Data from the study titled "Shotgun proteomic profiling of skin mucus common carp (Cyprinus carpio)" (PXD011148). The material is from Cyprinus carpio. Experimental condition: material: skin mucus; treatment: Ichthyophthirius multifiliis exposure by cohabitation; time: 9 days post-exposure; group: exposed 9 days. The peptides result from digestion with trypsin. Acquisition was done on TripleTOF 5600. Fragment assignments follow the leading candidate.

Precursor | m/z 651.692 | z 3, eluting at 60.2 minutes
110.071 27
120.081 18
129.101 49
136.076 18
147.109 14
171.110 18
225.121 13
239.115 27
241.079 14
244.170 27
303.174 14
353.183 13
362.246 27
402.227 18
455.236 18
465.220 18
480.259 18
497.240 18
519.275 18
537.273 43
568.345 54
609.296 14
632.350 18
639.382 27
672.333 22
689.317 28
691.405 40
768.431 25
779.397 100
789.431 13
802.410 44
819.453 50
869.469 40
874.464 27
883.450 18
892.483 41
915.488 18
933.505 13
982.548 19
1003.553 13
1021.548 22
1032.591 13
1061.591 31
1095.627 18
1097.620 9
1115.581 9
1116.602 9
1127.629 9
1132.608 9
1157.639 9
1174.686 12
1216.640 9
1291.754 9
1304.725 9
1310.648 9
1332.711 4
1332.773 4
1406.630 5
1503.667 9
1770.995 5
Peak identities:
ion	m/z
y3+ +SKK	362.246
y6+ +SEL	691.405
y7+ +Q	819.453
y9+ +EL	1061.591
y10+ +I	1174.686
b2+ +HT	239.115
b4+ +LQ	480.259
b5+ +G	537.273
b7+ +LE	779.397
b8+ +I	892.483
b9+ +E	1021.548
y10-NH3+	1157.639
b5-H2O+	519.275
b6-H2O+	632.350
b8-H2O+	874.464
b10-H2O+	1116.602
b12-NH3+	1332.711
immonium H	110.071
Peptide matches:
#1 HTLQGLEIELQSELSKK, probability 99%
Mods: none
Calculated monoisotopic mass: 1952.0579 Da
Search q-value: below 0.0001